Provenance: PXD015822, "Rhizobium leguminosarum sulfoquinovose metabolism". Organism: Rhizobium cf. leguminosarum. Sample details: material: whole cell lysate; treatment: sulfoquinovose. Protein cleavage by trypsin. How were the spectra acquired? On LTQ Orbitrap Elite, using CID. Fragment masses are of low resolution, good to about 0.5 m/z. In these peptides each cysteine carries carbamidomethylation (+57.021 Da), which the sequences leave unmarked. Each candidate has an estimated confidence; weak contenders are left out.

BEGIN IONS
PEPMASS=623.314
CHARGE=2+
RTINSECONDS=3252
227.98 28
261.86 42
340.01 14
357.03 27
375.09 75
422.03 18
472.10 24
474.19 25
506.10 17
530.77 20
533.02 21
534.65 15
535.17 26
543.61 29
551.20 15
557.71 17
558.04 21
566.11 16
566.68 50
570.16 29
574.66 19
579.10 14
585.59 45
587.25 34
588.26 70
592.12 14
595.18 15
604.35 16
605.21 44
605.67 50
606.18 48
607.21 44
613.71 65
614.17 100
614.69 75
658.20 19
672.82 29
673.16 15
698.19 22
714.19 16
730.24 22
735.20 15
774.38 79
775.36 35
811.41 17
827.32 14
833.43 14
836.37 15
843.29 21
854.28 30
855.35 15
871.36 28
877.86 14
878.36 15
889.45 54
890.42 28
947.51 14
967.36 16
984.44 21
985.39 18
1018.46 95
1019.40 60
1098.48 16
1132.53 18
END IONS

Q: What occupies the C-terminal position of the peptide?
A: R, arginine.

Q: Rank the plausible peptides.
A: INEDWNVISR
How sure: 99%
Not ruled out: nothing close

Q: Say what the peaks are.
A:
227.98  b2+
340.01  b3-NH3+
357.03  b3+
375.09  y3+
472.10  b4+
474.19  y4+
566.68  y9++
588.26  y5+
614.17  prec-H2O++
658.20  b5+
774.38  y6+
775.36  y6+ M+1
854.28  b7-NH3+
855.35  b7-NH3+ M+1
871.36  b7+
889.45  y7+
890.42  y7+ M+1
967.36  b8-NH3+
984.44  b8+
1018.46  y8+
1019.40  y8+ M+1
1132.53  y9+

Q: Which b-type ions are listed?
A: b2, b3, b4, b5, b7 and b8.

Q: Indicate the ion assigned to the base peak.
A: m/z 614.17 is due to prec-H2O++, that is, the whole peptide after loss of water.

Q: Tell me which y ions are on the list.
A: y3, y4, y5, y6, y7, y8 and y9.